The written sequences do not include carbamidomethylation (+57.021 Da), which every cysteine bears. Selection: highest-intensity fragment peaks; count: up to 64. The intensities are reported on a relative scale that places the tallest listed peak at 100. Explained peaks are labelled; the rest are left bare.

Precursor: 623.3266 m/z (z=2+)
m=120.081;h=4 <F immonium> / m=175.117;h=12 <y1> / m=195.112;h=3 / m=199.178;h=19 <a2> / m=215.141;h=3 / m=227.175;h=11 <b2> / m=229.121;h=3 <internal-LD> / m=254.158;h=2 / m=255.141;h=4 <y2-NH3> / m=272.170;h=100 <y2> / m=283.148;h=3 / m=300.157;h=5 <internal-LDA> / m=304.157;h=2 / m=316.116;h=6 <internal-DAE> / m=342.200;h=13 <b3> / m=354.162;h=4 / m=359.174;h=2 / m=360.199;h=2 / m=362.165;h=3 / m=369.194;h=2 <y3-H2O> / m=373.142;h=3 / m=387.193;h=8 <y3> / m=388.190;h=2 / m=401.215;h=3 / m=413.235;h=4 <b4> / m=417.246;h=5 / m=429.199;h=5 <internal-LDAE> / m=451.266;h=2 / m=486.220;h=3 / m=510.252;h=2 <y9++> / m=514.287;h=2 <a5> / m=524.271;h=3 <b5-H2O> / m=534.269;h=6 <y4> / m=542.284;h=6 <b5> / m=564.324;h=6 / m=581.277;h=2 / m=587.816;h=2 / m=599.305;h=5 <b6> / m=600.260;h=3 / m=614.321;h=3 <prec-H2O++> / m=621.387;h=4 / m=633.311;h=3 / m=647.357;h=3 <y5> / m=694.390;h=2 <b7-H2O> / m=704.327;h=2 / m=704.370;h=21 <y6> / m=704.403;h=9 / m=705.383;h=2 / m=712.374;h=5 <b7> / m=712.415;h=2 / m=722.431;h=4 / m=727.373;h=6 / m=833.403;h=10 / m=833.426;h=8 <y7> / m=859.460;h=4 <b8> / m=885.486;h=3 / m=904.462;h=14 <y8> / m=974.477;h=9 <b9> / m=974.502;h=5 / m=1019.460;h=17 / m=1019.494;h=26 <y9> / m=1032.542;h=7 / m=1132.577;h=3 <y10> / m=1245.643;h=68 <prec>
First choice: LLDAEGLFDPR
P(correct): 0.99
Monoisotopic mass: 1244.6401 Da
Error: -1.2 ppm
Share of listed intensity explained: 74%
Order not shown by the fragments: none

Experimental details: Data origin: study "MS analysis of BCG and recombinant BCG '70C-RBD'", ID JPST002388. Experimental condition: organism: Mycobacterium bovis BCG; medium: Sauton medium; extract: SDS-PAGE gel band, in-gel trypsin digest. Proteins were proteolysed with trypsin. MS instrument: TripleTOF 5600.